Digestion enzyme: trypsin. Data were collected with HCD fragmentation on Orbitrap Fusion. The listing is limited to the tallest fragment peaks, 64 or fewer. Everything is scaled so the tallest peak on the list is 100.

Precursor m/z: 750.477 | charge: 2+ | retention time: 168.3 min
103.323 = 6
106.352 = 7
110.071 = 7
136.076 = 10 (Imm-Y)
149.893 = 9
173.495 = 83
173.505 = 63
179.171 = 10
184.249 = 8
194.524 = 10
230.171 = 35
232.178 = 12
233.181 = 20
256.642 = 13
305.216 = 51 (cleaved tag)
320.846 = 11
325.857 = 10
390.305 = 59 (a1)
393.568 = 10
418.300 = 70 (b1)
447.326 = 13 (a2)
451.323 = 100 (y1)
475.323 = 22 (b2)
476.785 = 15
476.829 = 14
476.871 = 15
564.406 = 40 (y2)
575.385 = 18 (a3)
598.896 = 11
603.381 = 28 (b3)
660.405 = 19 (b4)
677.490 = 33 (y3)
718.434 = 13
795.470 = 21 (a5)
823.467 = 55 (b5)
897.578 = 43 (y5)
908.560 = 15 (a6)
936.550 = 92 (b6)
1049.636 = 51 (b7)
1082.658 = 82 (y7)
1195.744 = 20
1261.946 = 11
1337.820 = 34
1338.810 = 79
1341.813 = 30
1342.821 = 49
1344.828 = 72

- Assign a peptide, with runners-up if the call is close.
  [TMTpro]-IGQGYLIK[TMTpro], probability 99%

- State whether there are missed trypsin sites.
  No missed cleavages.